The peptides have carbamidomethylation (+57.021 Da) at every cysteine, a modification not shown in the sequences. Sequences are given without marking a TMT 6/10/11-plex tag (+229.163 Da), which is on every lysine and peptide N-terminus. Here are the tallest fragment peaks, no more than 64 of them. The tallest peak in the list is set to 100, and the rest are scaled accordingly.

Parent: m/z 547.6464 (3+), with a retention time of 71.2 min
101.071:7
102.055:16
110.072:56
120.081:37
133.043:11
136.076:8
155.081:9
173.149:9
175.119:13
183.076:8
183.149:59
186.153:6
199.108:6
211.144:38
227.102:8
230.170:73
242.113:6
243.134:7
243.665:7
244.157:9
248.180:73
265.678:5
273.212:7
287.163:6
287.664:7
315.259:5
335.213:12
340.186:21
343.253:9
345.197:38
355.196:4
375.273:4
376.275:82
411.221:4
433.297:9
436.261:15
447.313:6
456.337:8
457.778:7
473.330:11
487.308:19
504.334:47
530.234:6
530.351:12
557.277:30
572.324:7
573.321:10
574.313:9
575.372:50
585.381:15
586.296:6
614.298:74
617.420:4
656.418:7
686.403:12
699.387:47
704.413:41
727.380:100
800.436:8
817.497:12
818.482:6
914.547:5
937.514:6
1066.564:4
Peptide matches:
#1 DPN(deam)GLPLEAQK | 98%
Modifications: deamidation on N3
Formula: C67[13C]8H123N15[15N]2O23
Theoretical neutral mass: 1639.9187 Da
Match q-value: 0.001
Precursor neutral mass: 1639.917 Da
Stretches of unproven order: P2-N3
Fragment matches: 101.071 (imm. Q); 102.055 (imm. E); 183.149 (internal LP-CO); 211.144 (internal LP); 230.170 (cleaved tag); 243.134 (internal LE); 244.157 (y2-NH3++); 340.186 (internal PLE); 345.197 (b1); 376.275 (y1); 411.221 (internal PLEA); 457.778 (y6++); 487.308 (y2-NH3); 504.334 (y2); 557.277 (b3); 575.372 (y3); 614.298 (b4); 686.403 (y4-H2O); 699.387 (a5); 704.413 (y4); 727.380 (b5); 817.497 (y5); 914.547 (y6); 937.514 (b7); 1066.564 (b8)

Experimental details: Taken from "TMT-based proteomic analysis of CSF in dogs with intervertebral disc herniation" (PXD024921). The sample material stems from Canis lupus familiaris. Sample conditions: material: cerebrospinal fluid; multiplexed groups: intervertebral disc herniation and healthy control, with pooled internal standard. The digestion used trypsin. Which instrument? Q Exactive Plus.